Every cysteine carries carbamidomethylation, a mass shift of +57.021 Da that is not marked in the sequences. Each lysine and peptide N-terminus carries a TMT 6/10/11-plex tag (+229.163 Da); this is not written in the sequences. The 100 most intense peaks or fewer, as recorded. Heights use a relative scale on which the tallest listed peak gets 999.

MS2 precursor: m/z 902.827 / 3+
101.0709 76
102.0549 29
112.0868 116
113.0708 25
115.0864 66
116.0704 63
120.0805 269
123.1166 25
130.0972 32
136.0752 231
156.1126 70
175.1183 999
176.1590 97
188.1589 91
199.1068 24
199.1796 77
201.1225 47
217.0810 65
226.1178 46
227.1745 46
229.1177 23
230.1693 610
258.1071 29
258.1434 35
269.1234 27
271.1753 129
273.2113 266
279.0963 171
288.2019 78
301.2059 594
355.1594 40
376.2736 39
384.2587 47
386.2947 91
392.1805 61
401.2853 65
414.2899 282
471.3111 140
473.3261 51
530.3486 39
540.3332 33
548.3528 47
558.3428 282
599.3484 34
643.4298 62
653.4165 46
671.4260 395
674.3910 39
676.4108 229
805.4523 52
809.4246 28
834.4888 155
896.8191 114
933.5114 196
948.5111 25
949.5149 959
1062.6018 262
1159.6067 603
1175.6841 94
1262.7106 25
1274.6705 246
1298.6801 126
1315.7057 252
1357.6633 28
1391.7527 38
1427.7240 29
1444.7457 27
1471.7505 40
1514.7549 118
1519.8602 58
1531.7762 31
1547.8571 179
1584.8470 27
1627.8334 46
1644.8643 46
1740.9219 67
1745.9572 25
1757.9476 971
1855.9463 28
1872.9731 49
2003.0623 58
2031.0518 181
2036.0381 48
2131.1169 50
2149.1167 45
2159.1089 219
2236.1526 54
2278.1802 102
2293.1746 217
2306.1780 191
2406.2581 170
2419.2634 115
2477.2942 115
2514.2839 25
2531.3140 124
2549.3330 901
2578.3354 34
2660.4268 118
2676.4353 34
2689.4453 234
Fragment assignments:
y1: 175.1183
y14: 1757.9476
b7: 949.5149
tag ion: 230.1693
y9: 1159.6067
b1: 301.2059
b5: 671.4260
b4: 558.3428
b2: 414.2899
F immonium: 120.0805
a1: 273.2113
b8: 1062.6018
y10: 1315.7057
Y immonium: 136.0752
y5: 676.4108
b17: 2159.1089
y19: 2293.1746
y7: 933.5114
b18: 2306.1780
b16: 2031.0518
b12: 1547.8571
internal-YD: 279.0963
y20: 2406.2581
b6: 834.4888
b3: 471.3111
y2-NH3: 271.1753
y10-NH3: 1298.6801
y12-NH3: 1514.7549
R-NH3 immonium: 112.0868
b19: 2419.2634
p-H2O+++: 896.8191
a18: 2278.1802
b9: 1175.6841
a2: 386.2947
y2: 288.2019
internal-LL-CO: 199.1796
Q immonium: 101.0709
y14-NH3: 1740.9219
internal-SE: 217.0810
y3: 401.2853
a5: 643.4298
internal-IYD: 392.1805
a12: 1519.8602
a16: 2003.0623
y18: 2236.1526
y6: 805.4523
y17-H2O: 2131.1169
y15: 1872.9731
y16: 2036.0381
y4: 548.3528
internal-SI: 201.1225
y3-NH3: 384.2587
y13-NH3: 1627.8334
y13: 1644.8643
b5-H2O: 653.4165
internal-LL: 227.1745
y17: 2149.1167
internal-PEQ: 355.1594
a4: 530.3486
b11: 1391.7527
internal-LGS: 258.1434
b4-H2O: 540.3332
y12: 1531.7762
y11-NH3: 1427.7240
E immonium: 102.0549
internal-EQ: 258.1071
y15-NH3: 1855.9463
y11: 1444.7457
b10: 1262.7106
internal-DL: 229.1177
Sequences that fit:
1. ALGSIYDLLSERPEQEQFLLR (confidence 99%)
PTMs: only the fixed ones
Chemical formula: C119[13C]4H197N30[15N]O37
Calculated monoisotopic mass: 2705.4591 Da
Explained intensity: 81%
From protein: CCAAT/enhancer-binding protein zeta (NEMVEDRAFT_v1g136992, A7SXN8)
Location: 135-155
Protein's organism: Nematostella vectensis
Observed mass: 2705.459 Da

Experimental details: Species of origin: Nematostella vectensis. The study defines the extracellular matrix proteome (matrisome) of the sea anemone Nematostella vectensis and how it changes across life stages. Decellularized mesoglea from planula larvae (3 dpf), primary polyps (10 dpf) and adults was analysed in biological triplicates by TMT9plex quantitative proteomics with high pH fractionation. Recorded for this sample: material: decellularized mesoglea (extracellular matrix). Cleavage enzyme: trypsin. Mass spectrometer: Q Exactive.